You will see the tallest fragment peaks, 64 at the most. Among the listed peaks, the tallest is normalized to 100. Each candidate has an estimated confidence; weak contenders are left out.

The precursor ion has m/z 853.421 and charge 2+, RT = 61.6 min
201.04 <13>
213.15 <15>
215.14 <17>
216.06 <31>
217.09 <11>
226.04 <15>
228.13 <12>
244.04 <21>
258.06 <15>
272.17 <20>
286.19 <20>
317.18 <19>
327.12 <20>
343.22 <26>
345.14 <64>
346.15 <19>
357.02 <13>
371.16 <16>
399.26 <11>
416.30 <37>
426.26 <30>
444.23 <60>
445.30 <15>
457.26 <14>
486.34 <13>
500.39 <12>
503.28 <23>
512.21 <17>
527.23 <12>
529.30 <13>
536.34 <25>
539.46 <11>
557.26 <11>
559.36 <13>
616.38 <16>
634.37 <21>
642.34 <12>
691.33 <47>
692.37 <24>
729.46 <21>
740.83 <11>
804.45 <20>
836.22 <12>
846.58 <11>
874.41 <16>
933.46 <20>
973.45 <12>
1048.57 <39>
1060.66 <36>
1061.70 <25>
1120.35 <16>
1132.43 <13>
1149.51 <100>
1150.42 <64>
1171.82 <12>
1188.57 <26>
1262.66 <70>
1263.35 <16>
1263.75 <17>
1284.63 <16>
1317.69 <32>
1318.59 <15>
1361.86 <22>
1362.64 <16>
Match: TGGEVITDELGMNLEK
How sure: near certain, 99%
Not ruled out: none
Molecular formula: C71H120N18O28S; Backbone bonds with an ion: 11 of 15; Order not fixed by the main ion series: T1-G3, L14-K16
Peak identities: b3 (216.06), a4 (317.18), b4-H2O (327.12), b4 (345.14), a5 (416.30), b5-H2O (426.26), b5 (444.23), b5 isotope (445.30), y4 (503.28), a6 (529.30), b6 (557.26), y5 (634.37), y6 (691.33), y6 isotope (692.37), y7 (804.45), a9 (874.41), y8 (933.46), y9 (1048.57), y10 (1149.51), y10 isotope (1150.42), y11 (1262.66), b13 (1317.69), b13 isotope (1318.59), y12 (1361.86)

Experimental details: Sample source (organism): Arabidopsis thaliana. Experimental condition: genotype: DCS5 overexpression (YFP tag); treatment: immunoprecipitation bait DCS5 (YFP tag). Protein cleavage by trypsin. The instrument was Orbitrap Fusion, and the fragmentation method was HCD. Low-resolution MS/MS; allow 0.5 m/z on fragment masses.